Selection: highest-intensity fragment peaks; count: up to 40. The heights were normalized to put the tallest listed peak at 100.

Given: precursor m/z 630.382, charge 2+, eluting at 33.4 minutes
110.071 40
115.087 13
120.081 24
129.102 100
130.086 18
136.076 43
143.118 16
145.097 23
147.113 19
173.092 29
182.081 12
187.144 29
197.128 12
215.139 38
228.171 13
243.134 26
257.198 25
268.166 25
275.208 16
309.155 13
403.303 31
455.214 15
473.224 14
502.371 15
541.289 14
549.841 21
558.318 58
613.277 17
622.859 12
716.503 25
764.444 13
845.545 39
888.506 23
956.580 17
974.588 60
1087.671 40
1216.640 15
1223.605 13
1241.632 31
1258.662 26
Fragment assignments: {"147.113": "y1", "275.208": "y2", "403.303": "y3", "502.371": "y4", "716.503": "y6", "845.545": "y7", "974.588": "y8", "1087.671": "y9", "173.092": "b2", "129.102": "y1-18", "130.086": "y1-17", "257.198": "y2-18", "956.580": "y8-18", "268.166": "b3-18", "145.097": "a2", "473.224": "internal-TLEE"}
Top hit: ATLEETLVKKK (prob. 0.99)
PTMs: none
Elemental formula: C56H102N14O18
Theoretical neutral mass: 1258.7497 Da
Source protein: PIN2/TERF1-interacting telomerase inhibitor 1 (PINX1, Q96BK5)
Residues the ladder does not order: A1-T2, T6-L7

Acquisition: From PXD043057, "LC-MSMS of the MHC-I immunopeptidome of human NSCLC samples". The sample originates from Homo sapiens. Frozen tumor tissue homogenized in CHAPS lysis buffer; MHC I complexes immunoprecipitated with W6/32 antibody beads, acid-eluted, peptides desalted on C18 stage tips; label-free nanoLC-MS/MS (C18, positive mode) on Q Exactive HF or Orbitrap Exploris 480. Recorded for this sample: material: lung tumor tissue; clinical group: non-small cell lung carcinoma; extract: MHC class I immunoprecipitation (W6/32), eluted peptides. These peptides were analyzed without prior protease digestion.